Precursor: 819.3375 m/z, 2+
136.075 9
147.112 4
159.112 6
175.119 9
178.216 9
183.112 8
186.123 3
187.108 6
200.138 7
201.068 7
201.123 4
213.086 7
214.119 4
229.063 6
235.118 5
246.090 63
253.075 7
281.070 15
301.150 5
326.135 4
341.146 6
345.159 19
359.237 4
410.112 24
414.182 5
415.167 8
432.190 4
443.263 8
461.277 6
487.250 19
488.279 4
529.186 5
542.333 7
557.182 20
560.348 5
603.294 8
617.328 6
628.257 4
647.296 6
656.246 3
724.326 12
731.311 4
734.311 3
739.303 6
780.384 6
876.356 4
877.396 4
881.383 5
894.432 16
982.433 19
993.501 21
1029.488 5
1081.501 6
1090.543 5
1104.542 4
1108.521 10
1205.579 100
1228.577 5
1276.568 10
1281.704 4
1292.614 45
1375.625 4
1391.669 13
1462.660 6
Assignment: C[+39.9949]HEFVTFSC[+57.0215]PGADK, likely
Precursor neutral mass: 1636.660 Da
Ions assigned: 147.112 y1, 253.075 a2, 281.070 b2, 410.112 b3, 432.190 y8-H2O^2+, 487.250 y5, 529.186 a4, 557.182 b4, 628.257 a5, 656.246 b5, 734.311 y7, 881.383 y8, 982.433 y9, 1081.501 y10, 1228.577 y11

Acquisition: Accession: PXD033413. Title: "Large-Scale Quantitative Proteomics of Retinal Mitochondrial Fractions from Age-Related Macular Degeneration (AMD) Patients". Sample origin: Homo sapiens. Conditions of this sample: material: retinal pigment epithelium, organelle-enriched fraction; clinical group: early AMD (Minnesota Grading System stage 2). The protein sample was treated with trypsin for digestion. The peptides were measured on Orbitrap Fusion Lumos.